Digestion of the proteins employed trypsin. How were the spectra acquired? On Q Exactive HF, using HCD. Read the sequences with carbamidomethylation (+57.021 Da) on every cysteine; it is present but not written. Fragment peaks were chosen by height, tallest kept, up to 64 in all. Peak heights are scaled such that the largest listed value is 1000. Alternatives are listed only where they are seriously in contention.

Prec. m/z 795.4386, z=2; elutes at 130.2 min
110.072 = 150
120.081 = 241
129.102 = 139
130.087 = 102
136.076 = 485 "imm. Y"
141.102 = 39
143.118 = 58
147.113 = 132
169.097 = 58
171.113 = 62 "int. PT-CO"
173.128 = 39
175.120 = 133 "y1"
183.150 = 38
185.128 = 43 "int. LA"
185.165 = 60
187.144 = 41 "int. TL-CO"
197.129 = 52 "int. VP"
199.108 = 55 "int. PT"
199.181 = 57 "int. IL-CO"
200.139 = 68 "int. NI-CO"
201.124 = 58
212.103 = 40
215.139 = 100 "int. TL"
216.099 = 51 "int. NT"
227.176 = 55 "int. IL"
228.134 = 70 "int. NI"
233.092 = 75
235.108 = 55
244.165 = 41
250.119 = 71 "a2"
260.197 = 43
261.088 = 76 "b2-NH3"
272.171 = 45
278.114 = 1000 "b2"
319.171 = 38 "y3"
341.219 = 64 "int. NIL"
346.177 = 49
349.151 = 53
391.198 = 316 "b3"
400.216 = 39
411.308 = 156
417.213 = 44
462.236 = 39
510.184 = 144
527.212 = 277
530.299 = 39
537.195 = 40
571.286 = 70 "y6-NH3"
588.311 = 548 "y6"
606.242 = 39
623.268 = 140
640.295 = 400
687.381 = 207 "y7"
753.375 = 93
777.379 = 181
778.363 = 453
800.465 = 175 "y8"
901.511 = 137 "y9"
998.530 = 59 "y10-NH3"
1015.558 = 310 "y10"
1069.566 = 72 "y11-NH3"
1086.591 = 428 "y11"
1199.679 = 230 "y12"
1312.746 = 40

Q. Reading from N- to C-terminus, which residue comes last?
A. R, arginine.

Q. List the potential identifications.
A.
- YNILANTLVPTAGSR 0.99

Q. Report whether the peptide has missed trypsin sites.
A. None present.

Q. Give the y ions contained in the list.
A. y1, y3, y6, y7, y8, y9, y10, y11 and y12.

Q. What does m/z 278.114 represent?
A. m/z 278.114 represents b2, namely the first 2 residues (YN), charge 1+.